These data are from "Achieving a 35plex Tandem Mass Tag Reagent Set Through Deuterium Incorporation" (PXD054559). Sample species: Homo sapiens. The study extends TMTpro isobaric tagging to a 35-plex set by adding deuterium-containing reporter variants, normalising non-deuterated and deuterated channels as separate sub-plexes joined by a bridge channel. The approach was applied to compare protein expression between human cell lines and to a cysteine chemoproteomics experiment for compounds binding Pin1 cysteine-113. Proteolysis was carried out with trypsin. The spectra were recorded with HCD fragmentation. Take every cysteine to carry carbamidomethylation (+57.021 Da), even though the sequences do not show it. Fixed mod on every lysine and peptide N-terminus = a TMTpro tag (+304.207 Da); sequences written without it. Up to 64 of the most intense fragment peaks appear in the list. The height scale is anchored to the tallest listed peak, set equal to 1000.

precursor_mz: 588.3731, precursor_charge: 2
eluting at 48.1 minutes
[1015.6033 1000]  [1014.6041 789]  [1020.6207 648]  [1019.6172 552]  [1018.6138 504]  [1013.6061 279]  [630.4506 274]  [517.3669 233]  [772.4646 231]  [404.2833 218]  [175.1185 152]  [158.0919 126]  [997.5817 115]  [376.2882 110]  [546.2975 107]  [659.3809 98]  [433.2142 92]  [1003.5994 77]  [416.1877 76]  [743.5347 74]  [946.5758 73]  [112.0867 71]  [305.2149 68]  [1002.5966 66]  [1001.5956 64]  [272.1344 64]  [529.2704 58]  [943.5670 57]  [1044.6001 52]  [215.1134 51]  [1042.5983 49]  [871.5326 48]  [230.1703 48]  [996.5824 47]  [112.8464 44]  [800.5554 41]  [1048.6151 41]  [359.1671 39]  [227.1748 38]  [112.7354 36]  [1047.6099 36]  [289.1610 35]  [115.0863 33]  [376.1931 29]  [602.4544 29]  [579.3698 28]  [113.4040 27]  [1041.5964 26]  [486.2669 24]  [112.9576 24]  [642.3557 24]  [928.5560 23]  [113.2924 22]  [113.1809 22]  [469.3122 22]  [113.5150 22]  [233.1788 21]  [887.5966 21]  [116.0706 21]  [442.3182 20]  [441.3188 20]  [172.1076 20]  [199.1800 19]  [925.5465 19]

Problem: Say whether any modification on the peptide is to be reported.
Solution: None.

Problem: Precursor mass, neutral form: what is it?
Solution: The m/z less the proton mass (1.00728), all multiplied by 2, is 1174.732 Da.

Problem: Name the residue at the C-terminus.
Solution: R (arginine).

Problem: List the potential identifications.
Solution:
1. VLIIGSGGR (confidence 99%)

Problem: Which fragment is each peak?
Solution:
immonium R-NH3: 112.0867
y1-NH3: 158.0919
y1: 175.1185
y2-NH3: 215.1134
y3-NH3: 272.1344
y3: 289.1610
tag ion: 305.2149
y4-NH3: 359.1671
y4: 376.1931
a1: 376.2882
b1: 404.2833
y5-NH3: 416.1877
y5: 433.2142
b2: 517.3669
y6-NH3: 529.2704
y6: 546.2975
precursor-H2O 2+: 579.3698
a3: 602.4544
b3: 630.4506
y7-NH3: 642.3557
y7: 659.3809
b4: 743.5347
y8: 772.4646
b5: 800.5554

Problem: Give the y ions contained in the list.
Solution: y1, y3, y4, y5, y6, y7 and y8.